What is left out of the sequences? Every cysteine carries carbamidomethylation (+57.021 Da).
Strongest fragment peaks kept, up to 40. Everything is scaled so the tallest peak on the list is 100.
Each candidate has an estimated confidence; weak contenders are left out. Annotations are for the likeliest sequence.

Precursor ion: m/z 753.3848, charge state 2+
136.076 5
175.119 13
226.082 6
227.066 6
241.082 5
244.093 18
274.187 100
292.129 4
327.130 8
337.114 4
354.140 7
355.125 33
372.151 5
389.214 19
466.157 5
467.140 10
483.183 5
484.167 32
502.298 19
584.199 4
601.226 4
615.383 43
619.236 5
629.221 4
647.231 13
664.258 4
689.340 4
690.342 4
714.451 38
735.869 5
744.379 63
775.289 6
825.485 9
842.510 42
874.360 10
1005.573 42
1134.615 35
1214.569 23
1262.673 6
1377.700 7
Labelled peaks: 175.119 -> y1; 274.187 -> y2; 389.214 -> y3; 502.298 -> y4; 615.383 -> y5; 714.451 -> y6; 842.510 -> y7; 1005.573 -> y8; 1134.615 -> y9; 1262.673 -> y10; 1377.700 -> y11; 244.093 -> b2; 372.151 -> b3; 664.258 -> b5; 825.485 -> y7-NH3; 226.082 -> b2-H2O; 227.066 -> b2-NH3; 354.140 -> b3-H2O; 355.125 -> b3-NH3; 483.183 -> b4-H2O; 484.167 -> b4-NH3; 647.231 -> b5-NH3; 775.289 -> b6-NH3; 874.360 -> b7-NH3; 1214.569 -> b10-H2O; 744.379 -> precursor-H2O^2+; 292.129 -> internal-YQ; 136.076 -> imm Y
Peptide call: QN(+0.98)QEYQVLLDVR
Est. probability: 0.99
Mods: deamidation on N2; Molecular formula: C65H104N18O23; Precursor error: +1.9 ppm; Backbone bonds with an ion: 11 of 11; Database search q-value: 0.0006; Neutral mass: 1504.755 Da; Order not shown by the fragments: none

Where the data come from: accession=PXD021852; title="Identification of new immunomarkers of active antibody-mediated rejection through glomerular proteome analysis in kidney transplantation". Sample origin: Homo sapiens. Experimental condition: material: laser-microdissected glomeruli from FFPE kidney allograft biopsy. The protein sample was treated with trypsin for digestion. Analysis was carried out on Orbitrap Fusion Lumos.